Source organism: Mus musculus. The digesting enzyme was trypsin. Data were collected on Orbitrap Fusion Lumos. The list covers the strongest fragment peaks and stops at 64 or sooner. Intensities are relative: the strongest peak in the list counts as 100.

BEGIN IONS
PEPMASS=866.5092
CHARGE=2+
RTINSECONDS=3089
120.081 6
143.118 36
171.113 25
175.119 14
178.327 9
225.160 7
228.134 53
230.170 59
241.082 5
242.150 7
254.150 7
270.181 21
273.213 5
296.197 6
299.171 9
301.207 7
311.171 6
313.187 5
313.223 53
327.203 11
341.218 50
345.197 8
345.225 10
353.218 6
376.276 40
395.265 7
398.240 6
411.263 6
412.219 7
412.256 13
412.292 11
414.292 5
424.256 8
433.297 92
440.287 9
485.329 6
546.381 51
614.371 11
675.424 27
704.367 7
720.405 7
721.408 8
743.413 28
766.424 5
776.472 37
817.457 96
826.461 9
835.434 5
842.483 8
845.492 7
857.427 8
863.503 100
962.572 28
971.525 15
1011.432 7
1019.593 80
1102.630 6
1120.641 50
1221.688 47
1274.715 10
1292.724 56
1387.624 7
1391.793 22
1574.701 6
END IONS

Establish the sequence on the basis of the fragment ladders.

Charge 2+ and m/z 866.5092 put the neutral mass of the precursor at 1731.004 Da.

y series, C-terminal residue first, counted from water plus a proton (19.018):
y1 376.276: +357.258 = K(+229.16)
y2 433.297: +57.021 = G
y3 546.381: +113.084 = L/I
y4 675.424: +129.043 = E
y5 776.472: +101.048 = T
y6 863.503: +87.031 = S
y7 962.572: +99.069 = V
y8 1019.593: +57.021 = G
y9 1120.641: +101.048 = T
y10 1221.688: +101.047 = T
y11 1292.724: +71.036 = A
y12 1391.793: +99.069 = V
Gap between the last y ion and the whole peptide (MH+): 340.22 = a gap, left open

b fragments, read from the N-terminus, starting with one proton (1.007):
b2 171.113: +170.106 = possibly A + V, or G + L/I (order not shown)
b3 228.134: +57.021 = G
b4 341.218: +113.084 = L/I
b5 440.287: +99.069 = V

Sequence with mass gaps: [170.106]GLVATTGVSTELGK[+229.1629]. Any L could be I.

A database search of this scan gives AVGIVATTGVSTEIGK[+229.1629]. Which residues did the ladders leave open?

AV accounts for the 170.106 gap (calc. 170.106).
The whole peptide comes to 1730.998 Da, against 1731.004 measured.

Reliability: 0.99
Peak assignments: {"a2": 143.118, "b2": 171.113, "b3": 228.134, "cleaved tag": 230.170, "internal VGI": 270.181, "a4": 313.223, "b4": 341.218, "y1": 376.276, "a5": 412.292, "y2": 433.297, "b5": 440.287, "y3": 546.381, "y4": 675.424, "y5": 776.472, "y6-18": 845.492, "y6": 863.503, "y7": 962.572, "y8": 1019.593, "y9-18": 1102.630, "y9": 1120.641, "y10": 1221.688, "y11-18": 1274.715, "y11": 1292.724, "y12": 1391.793}